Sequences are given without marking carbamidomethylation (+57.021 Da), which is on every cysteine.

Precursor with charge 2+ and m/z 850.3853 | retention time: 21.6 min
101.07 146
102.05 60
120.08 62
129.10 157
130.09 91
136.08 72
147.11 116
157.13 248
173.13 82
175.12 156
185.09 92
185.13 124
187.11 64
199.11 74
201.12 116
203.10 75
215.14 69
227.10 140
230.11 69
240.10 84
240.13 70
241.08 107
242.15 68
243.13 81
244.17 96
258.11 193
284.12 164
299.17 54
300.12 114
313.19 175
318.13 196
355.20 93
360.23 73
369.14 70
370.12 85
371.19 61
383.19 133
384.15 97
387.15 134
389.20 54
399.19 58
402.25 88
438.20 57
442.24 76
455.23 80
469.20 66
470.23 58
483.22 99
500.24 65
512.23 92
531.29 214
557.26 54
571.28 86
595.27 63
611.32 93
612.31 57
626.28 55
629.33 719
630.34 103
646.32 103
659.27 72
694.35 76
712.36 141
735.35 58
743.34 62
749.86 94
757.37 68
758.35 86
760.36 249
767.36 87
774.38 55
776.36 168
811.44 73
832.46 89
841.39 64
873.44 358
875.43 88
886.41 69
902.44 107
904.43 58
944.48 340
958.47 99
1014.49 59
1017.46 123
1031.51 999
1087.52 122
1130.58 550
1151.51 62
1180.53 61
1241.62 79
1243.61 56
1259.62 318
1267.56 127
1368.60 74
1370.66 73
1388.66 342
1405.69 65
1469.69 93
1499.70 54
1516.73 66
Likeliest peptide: MSLTSYDQYSTFTR 0.90
Mods: none; Molecular formula: C74H110N18O26S; Calculated monoisotopic mass: 1698.7559 Da; Error: +0.1 ppm; Intensity explained: 12%; Bonds covered: 8 of 13; Taxon: Vibrio cholerae; Order not fixed by the main ion series: M1-L3, S10-T13
Annotation: 101.07 is immonium Q, 120.08 is immonium F, 136.08 is immonium Y, 175.12 is y(1), 500.24 is y(8)-H2O++, 611.32 is y(5), 757.37 is y(6)-NH3, 774.38 is y(6), 776.36 is y(13)-NH3++, 841.39 is p-H2O++, 902.44 is y(7), 1017.46 is y(8), 1180.53 is y(9), 1267.56 is y(10), 1368.60 is y(11)

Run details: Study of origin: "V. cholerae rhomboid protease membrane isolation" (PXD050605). Organism(s): Vibrio cholerae O1 biovar El Tor str. N16961. Protease for the digest: trypsin. The spectra were recorded on Orbitrap Fusion Lumos.